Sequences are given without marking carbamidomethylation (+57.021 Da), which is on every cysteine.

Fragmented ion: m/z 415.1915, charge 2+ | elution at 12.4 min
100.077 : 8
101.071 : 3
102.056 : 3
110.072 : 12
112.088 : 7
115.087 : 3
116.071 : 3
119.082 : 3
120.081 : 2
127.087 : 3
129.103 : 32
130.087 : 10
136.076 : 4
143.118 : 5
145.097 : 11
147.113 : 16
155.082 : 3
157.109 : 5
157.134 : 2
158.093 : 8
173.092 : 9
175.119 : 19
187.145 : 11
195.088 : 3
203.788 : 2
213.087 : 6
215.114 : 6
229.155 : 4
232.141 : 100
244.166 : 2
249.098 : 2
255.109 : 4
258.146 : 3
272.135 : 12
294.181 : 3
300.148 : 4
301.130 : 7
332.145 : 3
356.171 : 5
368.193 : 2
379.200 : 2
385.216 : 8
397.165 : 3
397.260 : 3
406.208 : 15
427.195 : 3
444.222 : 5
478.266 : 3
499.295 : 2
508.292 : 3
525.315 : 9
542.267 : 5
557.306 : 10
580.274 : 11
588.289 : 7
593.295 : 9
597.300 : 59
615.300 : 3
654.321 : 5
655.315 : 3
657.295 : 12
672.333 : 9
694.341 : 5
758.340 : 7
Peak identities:
y1 +K 147.11
y2 +F 294.18
y4 +M[Oxidation]T 542.27
y5 +D 657.30
y6 +T 758.34
b2 +AT 173.09
y1-H2O 129.10
y1-NH3 130.09
y4-CH4SO 478.27
y5-CH4SO 593.30
y6-CH4SO 694.34
b2-H2O 155.08
a2 145.10
immonium F 120.08
Candidate sequences:
  ATDM[Oxidation]TFK, 90%
Modifications: oxidation on M4 | Chemical formula: C35H56N8O13S | Precursor mass error: -0.4 ppm | Matched intensity: 23% | Bond coverage: 5 of 6 | Neutral mass: 828.368 Da | Order not shown by the fragments: M4-T5
Apparently also in the isolation window: RDLPDGR, charge 2, m/z 414.72; its peaks: y1 175.12, y2 232.14, b2 272.14, y4 444.22, y5 557.31, b5 597.30, b6 654.32, y6 672.33

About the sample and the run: Source organism: Homo sapiens. Peptides were generated by digestion with trypsin. The technique used to fragment the peptides was HCD.